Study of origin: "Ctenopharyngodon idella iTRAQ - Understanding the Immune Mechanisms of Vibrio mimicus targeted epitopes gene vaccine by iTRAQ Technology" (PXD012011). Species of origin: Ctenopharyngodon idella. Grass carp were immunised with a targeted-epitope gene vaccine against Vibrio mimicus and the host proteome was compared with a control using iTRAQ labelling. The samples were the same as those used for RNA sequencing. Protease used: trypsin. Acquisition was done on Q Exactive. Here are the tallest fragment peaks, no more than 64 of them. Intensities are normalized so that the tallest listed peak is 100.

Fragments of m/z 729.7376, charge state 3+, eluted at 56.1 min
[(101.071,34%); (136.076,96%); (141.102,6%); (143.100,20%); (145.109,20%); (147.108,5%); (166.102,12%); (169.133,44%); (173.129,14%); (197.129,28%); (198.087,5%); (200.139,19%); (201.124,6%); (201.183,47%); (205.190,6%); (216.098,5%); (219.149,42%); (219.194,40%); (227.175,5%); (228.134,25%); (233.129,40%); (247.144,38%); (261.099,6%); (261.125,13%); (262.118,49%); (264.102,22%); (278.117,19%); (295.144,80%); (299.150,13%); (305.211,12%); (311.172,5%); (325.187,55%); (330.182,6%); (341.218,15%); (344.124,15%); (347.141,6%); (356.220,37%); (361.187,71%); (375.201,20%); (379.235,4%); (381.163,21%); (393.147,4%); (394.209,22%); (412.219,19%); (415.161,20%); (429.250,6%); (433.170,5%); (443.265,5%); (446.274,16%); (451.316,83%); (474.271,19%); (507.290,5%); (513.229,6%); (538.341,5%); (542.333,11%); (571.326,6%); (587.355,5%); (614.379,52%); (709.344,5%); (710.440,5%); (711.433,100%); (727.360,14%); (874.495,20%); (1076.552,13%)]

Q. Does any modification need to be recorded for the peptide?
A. Yes: an iTRAQ 8-plex tag on K16.

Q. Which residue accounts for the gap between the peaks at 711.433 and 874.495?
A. The step is 163.062; tyrosine (Y) has residue mass 163.063 and matches it.

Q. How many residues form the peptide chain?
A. Peptide length = 16 residues.

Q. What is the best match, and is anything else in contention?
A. VFNLLPVQSLSDYPYK[iTRAQ8plex]
Estimated confidence: confident

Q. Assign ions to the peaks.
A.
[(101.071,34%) immonium Q; (136.076,96%) immonium Y; (141.102,6%) ?; (143.100,20%) ?; (145.109,20%) ?; (147.108,5%) ?; (166.102,12%) ?; (169.133,44%) ?; (173.129,14%) ?; (197.129,28%) ?; (198.087,5%) ?; (200.139,19%) ?; (201.124,6%) ?; (201.183,47%) ?; (205.190,6%) ?; (216.098,5%) ?; (219.149,42%) a2+; (219.194,40%) ?; (227.175,5%) ?; (228.134,25%) ?; (233.129,40%) ?; (247.144,38%) b2+; (261.099,6%) ?; (261.125,13%) ?; (262.118,49%) ?; (264.102,22%) ?; (278.117,19%) ?; (295.144,80%) ?; (299.150,13%) ?; (305.211,12%) cleaved tag; (311.172,5%) ?; (325.187,55%) int(PVQ); (330.182,6%) ?; (341.218,15%) int(NLL); (344.124,15%) ?; (347.141,6%) ?; (356.220,37%) y3++; (361.187,71%) b3+; (375.201,20%) int(FNL); (379.235,4%) ?; (381.163,21%) ?; (393.147,4%) ?; (394.209,22%) ?; (412.219,19%) int(PVQS); (415.161,20%) ?; (429.250,6%) ?; (433.170,5%) ?; (443.265,5%) ?; (446.274,16%) a4+; (451.316,83%) y1+; (474.271,19%) b4+; (507.290,5%) ?; (513.229,6%) ?; (538.341,5%) ?; (542.333,11%) ?; (571.326,6%) ?; (587.355,5%) b5+; (614.379,52%) y2+; (709.344,5%) ?; (710.440,5%) ?; (711.433,100%) y3+; (727.360,14%) ?; (874.495,20%) y4+; (1076.552,13%) y6+]

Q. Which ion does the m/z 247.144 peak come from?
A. m/z 247.144 is due to b2+, that is, the first 2 residues (VF), charge 1+.

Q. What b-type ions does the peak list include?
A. b2, b3, b4 and b5.